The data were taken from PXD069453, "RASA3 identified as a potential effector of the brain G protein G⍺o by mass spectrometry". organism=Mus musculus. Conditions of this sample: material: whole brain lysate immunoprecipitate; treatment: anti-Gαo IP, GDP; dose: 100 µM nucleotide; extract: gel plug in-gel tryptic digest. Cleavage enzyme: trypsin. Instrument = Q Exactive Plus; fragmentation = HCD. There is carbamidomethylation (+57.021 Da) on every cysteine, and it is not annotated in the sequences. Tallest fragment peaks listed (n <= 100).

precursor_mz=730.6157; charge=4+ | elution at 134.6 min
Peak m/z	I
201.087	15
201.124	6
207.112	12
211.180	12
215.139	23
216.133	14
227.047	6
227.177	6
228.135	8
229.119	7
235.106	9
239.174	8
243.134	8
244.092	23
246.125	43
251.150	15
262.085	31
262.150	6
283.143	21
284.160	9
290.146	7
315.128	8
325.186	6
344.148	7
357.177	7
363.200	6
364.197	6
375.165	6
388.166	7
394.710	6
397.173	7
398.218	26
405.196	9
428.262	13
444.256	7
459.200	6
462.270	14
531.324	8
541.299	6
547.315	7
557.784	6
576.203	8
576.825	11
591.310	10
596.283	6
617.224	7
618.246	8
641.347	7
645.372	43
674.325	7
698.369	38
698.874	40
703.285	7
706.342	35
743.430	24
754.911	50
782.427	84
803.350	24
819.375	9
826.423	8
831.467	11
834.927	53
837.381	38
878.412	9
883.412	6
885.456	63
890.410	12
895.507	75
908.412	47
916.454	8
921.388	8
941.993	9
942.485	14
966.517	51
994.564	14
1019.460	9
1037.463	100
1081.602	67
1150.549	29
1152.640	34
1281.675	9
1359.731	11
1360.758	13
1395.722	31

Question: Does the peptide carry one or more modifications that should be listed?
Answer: None to report.

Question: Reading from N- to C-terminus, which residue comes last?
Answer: R, arginine.

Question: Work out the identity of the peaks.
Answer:
- int(AE), 201.087
- int(VE-CO), 201.124
- a2, 207.112
- int(LT), 215.139
- int(SK), 216.133
- int(LN), 228.135
- int(VE), 229.119
- b2, 235.106
- int(EL), 243.134
- int(NE), 244.092
- int(LH), 251.150
- int(TC), 262.085
- y2, 290.146
- int(NEA), 315.128
- int(LNE), 357.177
- b3, 363.200
- int(CLN), 388.166
- b4-H2O, 444.256
- b4, 462.270
- y4, 531.324
- y9++, 541.299
- y10++, 576.825
- b5, 591.310
- y11++, 641.347
- y5, 645.372
- y12++, 698.369
- y12++ isotope, 698.874
- b6, 706.342
- y13++, 754.911
- y6, 782.427
- b7-H2O, 819.375
- y14-NH3++, 826.423
- y14++, 834.927
- b7, 837.381
- y15++, 885.456
- b8-H2O, 890.410
- y7, 895.507
- b8, 908.412
- y16++, 941.993
- y8, 994.564
- b9-H2O, 1019.460
- b9, 1037.463
- y9, 1081.602
- b10, 1150.549
- y10, 1152.640
- y11, 1281.675
- y12, 1395.722

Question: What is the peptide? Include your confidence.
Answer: FSKVEDMAELTCLNEASVLHNLKDR
P(correct): 99%

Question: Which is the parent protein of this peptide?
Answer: Myosin-10 (Myh10, Q61879), residues 84 to 108.

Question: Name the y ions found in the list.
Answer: y2, y4, y5, y6, y7, y8, y9, y10, y11, y12, y13, y14, y15 and y16.

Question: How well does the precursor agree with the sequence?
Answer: The error is +2.4 ppm, given a calculated m/z of 730.6139.

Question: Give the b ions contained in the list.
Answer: b2, b3, b4, b5, b6, b7, b8, b9 and b10.